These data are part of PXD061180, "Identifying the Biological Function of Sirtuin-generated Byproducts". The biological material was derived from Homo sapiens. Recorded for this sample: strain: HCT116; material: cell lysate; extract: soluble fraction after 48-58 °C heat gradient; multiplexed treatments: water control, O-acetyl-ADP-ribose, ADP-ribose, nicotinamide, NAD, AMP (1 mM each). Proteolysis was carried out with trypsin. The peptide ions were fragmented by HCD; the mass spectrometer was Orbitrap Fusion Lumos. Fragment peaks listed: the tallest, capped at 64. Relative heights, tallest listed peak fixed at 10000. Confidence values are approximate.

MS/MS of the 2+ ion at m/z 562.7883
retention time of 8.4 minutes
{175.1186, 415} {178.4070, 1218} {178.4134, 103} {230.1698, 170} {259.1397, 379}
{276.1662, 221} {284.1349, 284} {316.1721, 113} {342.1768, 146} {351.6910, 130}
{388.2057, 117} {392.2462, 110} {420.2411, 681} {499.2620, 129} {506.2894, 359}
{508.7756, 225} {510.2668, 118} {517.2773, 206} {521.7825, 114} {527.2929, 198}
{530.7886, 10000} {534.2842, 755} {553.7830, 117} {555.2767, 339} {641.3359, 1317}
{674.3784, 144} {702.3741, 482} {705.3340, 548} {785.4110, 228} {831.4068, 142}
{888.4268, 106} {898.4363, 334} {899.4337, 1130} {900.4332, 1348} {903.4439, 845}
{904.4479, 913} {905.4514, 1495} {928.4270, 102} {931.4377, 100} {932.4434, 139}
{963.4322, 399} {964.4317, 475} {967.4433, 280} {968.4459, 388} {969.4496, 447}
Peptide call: (+304.21)-DNPAM(+15.99)TR - 99%
Formula: C39[13C]7H78N12[15N]2O16S
Monoisotopic mass: 1123.5616 Da
Mass error: +0.4 ppm
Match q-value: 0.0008
Source protein: Histidine--tRNA ligase, cytoplasmic (HARS1, P12081)
Protein positions: 159-165
Species: Homo sapiens
Residues the ladder does not order: P3-A4
Ions assigned: 175.12 [y1], 276.17 [y2], 705.33 [y6], 420.24 [b1], 534.28 [b2], 702.37 [b4], 259.14 [y2-NH3], 527.29 [y5-CH4SO], 641.34 [y6-CH4SO], 785.41 [b5-CH4SO], 932.44 [b6-H2O], 392.25 [a1], 506.29 [a2], 674.38 [a4], 530.79 [parent-CH4SO 2+], 553.78 [parent-H2O 2+]